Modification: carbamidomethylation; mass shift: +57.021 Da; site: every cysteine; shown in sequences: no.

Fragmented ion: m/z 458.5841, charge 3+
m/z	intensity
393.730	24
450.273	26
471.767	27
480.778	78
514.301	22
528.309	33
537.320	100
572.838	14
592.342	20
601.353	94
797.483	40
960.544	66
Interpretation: GDGAIYLRFPHK
Confidence: 0.90
PTMs: none; Chemical formula: C64H96N18O16; Monoisotopic mass: 1372.7252 Da; Precursor mass error: +3.9 ppm; Explained intensity: 72%; Backbone bonds with an ion: 5 of 11
Fragment assignments:
480.778 y7++
537.320 y8++
572.838 y9++
601.353 y10++
797.483 y6
960.544 y7

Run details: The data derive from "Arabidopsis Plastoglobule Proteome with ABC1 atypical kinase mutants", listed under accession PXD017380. The specimen is from Arabidopsis thaliana. The sample: strain: Col-0; time: 2.5 weeks growth; medium: soil, 16 hour photoperiod. Proteins were digested with trypsin. The instrument used was Q Exactive.